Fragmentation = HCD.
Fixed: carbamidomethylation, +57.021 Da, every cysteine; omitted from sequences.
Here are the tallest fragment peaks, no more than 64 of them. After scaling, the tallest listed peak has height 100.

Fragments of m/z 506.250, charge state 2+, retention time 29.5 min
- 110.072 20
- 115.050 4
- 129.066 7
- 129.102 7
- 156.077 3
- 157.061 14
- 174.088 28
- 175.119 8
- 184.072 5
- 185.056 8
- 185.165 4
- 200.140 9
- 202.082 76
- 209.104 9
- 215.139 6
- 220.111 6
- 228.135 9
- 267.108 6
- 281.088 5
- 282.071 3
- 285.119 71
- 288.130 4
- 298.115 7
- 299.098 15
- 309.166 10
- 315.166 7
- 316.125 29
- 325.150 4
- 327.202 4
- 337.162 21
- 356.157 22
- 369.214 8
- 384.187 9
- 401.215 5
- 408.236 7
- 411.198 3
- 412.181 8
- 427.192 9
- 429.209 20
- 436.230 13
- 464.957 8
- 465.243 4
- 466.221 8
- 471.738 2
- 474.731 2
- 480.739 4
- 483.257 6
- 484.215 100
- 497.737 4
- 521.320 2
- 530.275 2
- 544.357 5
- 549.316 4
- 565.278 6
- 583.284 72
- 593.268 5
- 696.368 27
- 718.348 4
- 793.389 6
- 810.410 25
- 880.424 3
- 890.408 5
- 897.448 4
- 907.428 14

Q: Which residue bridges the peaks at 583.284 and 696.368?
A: The interval measures 113.084 and matches leucine or isoleucine (L/I), residue mass 113.084.

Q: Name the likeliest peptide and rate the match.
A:
  NSNLVGAAHE, probable

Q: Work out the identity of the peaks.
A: 285.119 (y2) | 356.157 (y3) | 427.192 (y4) | 484.215 (y5) | 583.284 (y6) | 696.368 (y7) | 810.410 (y8) | 897.448 (y9) | 202.082 (b2) | 316.125 (b3) | 429.209 (b4) | 267.108 (y2-H2O) | 565.278 (y6-H2O) | 793.389 (y8-NH3) | 880.424 (y9-NH3) | 184.072 (b2-H2O) | 185.056 (b2-NH3) | 298.115 (b3-H2O) | 299.098 (b3-NH3) | 411.198 (b4-H2O) | 412.181 (b4-NH3) | 174.088 (a2) | 288.130 (a3) | 401.215 (a4) | 497.737 (precursor-NH3++) | 129.066 (internal-GA) | 200.140 (internal-NL-CO) | 209.104 (internal-AH) | 228.135 (internal-NL) | 315.166 (internal-SNL) | 327.202 (internal-NLV) | 337.162 (internal-GAAH) | 110.072 (imm(H))

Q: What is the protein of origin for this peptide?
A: Prelamin-A/C (LMNA, P02545), residues 281 to 290.

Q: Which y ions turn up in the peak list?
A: y2, y3, y4, y5, y6, y7, y8 and y9.